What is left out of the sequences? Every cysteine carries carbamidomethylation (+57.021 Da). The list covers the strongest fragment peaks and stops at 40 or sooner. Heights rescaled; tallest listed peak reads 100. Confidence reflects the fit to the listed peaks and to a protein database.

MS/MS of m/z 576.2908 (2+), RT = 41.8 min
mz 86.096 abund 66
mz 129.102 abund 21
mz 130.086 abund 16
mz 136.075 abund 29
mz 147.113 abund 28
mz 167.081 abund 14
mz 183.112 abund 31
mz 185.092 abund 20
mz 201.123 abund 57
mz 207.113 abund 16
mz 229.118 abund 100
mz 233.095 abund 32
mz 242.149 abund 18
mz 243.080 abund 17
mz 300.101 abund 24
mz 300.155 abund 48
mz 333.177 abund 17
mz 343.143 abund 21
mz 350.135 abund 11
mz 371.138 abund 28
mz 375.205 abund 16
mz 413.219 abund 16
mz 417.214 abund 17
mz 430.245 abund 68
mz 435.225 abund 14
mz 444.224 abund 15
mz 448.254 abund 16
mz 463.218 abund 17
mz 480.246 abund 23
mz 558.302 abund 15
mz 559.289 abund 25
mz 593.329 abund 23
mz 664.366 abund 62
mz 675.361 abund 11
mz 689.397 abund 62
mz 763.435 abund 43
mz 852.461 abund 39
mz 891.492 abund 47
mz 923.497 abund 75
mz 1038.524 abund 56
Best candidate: EMGAVALFGEK (very high, 99%)
Mods: none
Formula: C51H82N12O16S
Theoretical neutral mass: 1150.5692 Da
Share of listed intensity explained: 38%
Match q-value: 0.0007
Protein: Alanine--tRNA ligase (alaS, A0AAD1BIR5)
Neutral mass: 1150.567 Da
Annotated peaks: imm L/I = 86.10 | y1-H2O = 129.10 | y1-NH3 = 130.09 | y1 = 147.11 | a2 = 233.10 | internal-AVA = 242.15 | b2-H2O = 243.08 | b3-H2O = 300.10 | y3 = 333.18 | b4-H2O = 371.14 | y4-NH3 = 463.22 | y4 = 480.25 | y5 = 593.33 | y6 = 664.37 | y7 = 763.44 | y9 = 891.49

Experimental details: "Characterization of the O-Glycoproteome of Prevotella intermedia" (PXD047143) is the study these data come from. The biological material was derived from Prevotella intermedia ATCC 25611 = DSM 20706. Sample details: strain: ATCC 25611. Proteins were cut into peptides with trypsin. Which instrument? Orbitrap Fusion Lumos.